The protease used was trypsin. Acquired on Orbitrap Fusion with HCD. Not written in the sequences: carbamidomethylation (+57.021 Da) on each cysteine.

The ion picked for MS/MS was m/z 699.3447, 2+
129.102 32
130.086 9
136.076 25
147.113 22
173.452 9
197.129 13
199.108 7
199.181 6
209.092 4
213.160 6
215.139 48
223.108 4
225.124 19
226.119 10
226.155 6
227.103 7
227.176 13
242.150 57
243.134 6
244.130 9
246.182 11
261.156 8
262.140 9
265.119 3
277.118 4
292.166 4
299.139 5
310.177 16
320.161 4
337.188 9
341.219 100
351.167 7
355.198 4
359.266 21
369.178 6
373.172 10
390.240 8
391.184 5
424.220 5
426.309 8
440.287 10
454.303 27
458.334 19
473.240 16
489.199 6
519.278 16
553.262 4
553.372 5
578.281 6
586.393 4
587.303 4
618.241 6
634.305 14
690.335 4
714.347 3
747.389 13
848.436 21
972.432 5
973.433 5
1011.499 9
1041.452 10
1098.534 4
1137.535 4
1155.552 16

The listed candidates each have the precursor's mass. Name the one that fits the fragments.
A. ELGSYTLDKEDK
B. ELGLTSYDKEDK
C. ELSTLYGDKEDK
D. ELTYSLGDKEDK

Answer A: ELGSYTLDKEDK.

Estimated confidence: 99%
Peak assignments: 215.139 [a2], 129.102 [y1-H2O], 136.076 [Imm-Y], 147.113 [y1], 848.436 [y7], 225.124 [b2-H2O], 1155.552 [y10], 519.278 [y4], 634.305 [y5], 747.389 [y6], 373.172 [y3-H2O], 1011.499 [y8], 262.140 [y2], 244.130 [y2-H2O], 130.086 [y1-NH3], 369.178 [b4-H2O], 243.134 [b2], 578.281 [y10++], 391.184 [y3], 1098.534 [y9], 1137.535 [y10-H2O], 690.335 [p-H2O++]
Probably co-isolated: KPEPDFEEYNK (2+), giving 226.155 [b2], 261.156 [y2], 355.198 [b3], 424.220 [y3], 553.262 [y4], 714.347 [b6], 972.432 [b8], 1041.452 [y8]